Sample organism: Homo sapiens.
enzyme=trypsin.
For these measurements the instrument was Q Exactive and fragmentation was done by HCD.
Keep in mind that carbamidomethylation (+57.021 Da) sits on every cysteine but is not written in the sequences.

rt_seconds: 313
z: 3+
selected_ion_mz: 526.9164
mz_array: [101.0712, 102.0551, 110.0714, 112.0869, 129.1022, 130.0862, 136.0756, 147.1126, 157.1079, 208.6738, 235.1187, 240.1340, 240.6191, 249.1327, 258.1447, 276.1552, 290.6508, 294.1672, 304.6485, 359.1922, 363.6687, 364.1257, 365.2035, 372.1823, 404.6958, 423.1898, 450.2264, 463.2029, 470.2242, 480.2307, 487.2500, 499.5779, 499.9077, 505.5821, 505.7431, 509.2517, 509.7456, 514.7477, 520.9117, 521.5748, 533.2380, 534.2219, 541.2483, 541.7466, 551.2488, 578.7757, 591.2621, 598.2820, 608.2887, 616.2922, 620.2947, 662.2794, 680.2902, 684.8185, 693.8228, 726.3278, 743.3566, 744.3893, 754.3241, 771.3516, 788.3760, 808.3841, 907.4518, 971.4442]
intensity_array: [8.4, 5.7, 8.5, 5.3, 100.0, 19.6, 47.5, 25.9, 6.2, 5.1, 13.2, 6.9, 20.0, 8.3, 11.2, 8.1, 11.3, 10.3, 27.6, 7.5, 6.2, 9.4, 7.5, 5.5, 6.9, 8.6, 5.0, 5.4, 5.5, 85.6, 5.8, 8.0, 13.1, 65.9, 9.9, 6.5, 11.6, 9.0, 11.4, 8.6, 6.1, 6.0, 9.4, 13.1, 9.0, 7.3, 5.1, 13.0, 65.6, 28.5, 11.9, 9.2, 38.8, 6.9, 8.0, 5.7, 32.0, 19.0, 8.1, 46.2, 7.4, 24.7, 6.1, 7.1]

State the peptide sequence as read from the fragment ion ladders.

With a charge of 3+, the precursor at m/z 526.9164 amounts to 1577.727 Da as a neutral molecule.

With water plus a proton (19.018) as the starting point, the y ladder from the C-terminus reads:
y1 147.1126: +128.0948 = K
y2 276.1552: +129.0426 = E
y3 423.1898: +147.0346 = M(+15.99)
y4 551.2488: +128.0590 = Q
y5 680.2902: +129.0414 = E
y6 808.3841: +128.0939 = K
y7 971.4442: +163.0601 = Y
Delta (MH+ - last y): 607.29 = an unresolved gap

b ions read from the N-terminal end; the starting point is a proton (1.007):
b2 294.1672: +293.1599 = a mass that would fit H + R
b3 365.2035: +71.0363 = A
b4 480.2307: +115.0272 = D
b5 608.2887: +128.0580 = Q
b6 771.3516: +163.0629 = Y

Sequence with mass gaps: <gap 293.1599>ADQYKEQM[Oxidation]EK.

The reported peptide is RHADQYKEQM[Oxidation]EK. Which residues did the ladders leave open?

RH accounts for the 293.1599 gap (calc. 293.160).
The peptide's calculated mass is 1577.726 Da.

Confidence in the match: 99%
Peaks accounted for: 147.1126 (y1) | 276.1552 (y2) | 423.1898 (y3) | 551.2488 (y4) | 680.2902 (y5) | 808.3841 (y6) | 404.6958 (y6^2+) | 971.4442 (y7) | 294.1672 (b2) | 365.2035 (b3) | 480.2307 (b4) | 240.6191 (b4^2+) | 608.2887 (b5) | 304.6485 (b5^2+) | 771.3516 (b6) | 450.2264 (b7^2+) | 514.7477 (b8^2+) | 578.7757 (b9^2+) | 129.1022 (y1-H2O) | 130.0862 (y1-NH3) | 258.1447 (y2-H2O) | 359.1922 (y3-CH4SO) | 487.2500 (y4-CH4SO) | 533.2380 (y4-H2O) | 534.2219 (y4-NH3) | 616.2922 (y5-CH4SO) | 662.2794 (y5-H2O) | 744.3893 (y6-CH4SO) | 907.4518 (y7-CH4SO) | 541.2483 (y8-H2O^2+) | 541.7466 (y8-NH3^2+) | 463.2029 (b4-NH3) | 591.2621 (b5-NH3) | 754.3241 (b6-NH3) | 505.7431 (b8-H2O^2+) | 743.3566 (a6) | 505.5821 (precursor-CH4SO^3+) | 520.9117 (precursor-H2O^3+) | 101.0712 (immonium Q) | 102.0551 (immonium E) | 110.0714 (immonium H) | 112.0869 (immonium R-NH3) | 136.0756 (immonium Y)